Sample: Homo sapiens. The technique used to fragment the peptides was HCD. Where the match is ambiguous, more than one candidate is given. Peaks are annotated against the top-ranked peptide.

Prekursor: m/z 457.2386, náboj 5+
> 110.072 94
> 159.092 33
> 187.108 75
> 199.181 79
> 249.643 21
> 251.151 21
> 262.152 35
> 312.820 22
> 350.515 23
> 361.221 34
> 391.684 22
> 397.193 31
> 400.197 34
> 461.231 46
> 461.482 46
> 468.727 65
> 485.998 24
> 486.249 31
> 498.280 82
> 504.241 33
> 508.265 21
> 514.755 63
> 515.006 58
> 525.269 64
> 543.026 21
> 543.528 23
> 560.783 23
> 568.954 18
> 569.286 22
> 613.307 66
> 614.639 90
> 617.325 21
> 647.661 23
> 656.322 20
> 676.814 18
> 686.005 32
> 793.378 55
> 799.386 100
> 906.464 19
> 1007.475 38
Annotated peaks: 262.15 (y2 +SR), 361.22 (y3 +V), 498.28 (y4 +H), 249.64 (y4^2), 613.31 (y5 +D), 799.39 (y6 +W), 400.20 (y6^2), 468.73 (y7^2 +H), 312.82 (y7^3), 525.27 (y8^2 +I), 350.52 (y8^3), 676.81 (y11^2 +GMD), 568.95 (y14^3 +RPV), 614.64 (y15^3 +H), 647.66 (y16^3 +V), 686.01 (y17^3 +D), 617.33 (b11^2), 391.68 (y6-17^2), 199.18 (a2), 187.11 (int VS), 251.15 (int IH), 508.27 (int DVHR), 110.07 (H immonium), 159.09 (W immonium), 569.29 (y14^3 iso1)
Putative IDs:
1. LLDVHRPVGMDIHWDHVSR, 99%
Modified residues: none; Matched intensity: 68%; Bond coverage: 12 of 18; Taxon: Homo sapiens; Precursor neutral mass: 2281.157 Da